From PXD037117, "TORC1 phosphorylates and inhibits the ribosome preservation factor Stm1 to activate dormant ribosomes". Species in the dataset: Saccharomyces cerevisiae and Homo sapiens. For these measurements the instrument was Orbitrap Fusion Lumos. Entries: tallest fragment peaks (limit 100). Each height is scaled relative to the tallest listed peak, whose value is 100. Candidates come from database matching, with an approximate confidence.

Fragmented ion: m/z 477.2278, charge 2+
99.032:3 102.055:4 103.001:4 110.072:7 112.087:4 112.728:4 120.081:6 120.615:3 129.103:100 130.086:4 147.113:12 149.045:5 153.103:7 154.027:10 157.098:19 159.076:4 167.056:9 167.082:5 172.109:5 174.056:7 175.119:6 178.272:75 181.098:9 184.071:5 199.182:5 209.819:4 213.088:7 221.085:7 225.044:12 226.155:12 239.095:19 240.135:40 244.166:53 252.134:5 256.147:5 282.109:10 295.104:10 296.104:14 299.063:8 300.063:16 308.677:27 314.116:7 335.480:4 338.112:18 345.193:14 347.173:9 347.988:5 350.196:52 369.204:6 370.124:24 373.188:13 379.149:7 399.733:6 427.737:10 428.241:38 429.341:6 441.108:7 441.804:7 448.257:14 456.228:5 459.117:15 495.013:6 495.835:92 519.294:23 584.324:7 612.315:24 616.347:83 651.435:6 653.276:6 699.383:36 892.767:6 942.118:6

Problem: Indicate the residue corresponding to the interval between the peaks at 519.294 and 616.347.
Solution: Gap 97.053: proline (P), residue mass 97.053.

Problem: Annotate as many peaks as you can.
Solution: 147.113 y1; 244.166 y2; 448.257 y4; 519.294 y5; 616.347 y6; 308.677 y6^2; 157.098 b2; 338.112 b3; 130.086 y1-NH3; 226.155 y2-H2O; 699.383 y7-H3PO4; 350.196 y7-H3PO4^2; 399.733 y8-H3PO4^2; 240.135 b3-H3PO4; 612.315 b7-H3PO4; 129.103 a2; 428.241 precursor-H3PO4^2; 373.188 int. PAGF; 120.081 Imm-F

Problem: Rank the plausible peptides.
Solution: GVT(ph)PAGFPK - 99%

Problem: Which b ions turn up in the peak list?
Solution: b2 and b3.

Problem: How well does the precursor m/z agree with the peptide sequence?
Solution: Theoretical m/z = 477.2282, thus error = -0.9 ppm.

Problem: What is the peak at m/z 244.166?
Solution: You are looking at y2 at m/z 244.166, which corresponds to the last 2 residues (PK), charge 1+.

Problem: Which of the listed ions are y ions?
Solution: y1, y2, y4, y5 and y6.